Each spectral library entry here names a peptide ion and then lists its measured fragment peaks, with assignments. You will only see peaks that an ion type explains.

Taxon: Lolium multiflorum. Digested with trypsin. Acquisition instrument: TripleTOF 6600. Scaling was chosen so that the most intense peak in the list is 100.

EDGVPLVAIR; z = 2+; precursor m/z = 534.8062
227.067	22	b2-H2O
302.102	12	b3
334.720	12	y6^2+
359.244	12	y3
458.312	12	y4
668.444	100	y6
824.532	12	y8
Estimated confidence: firm, 99%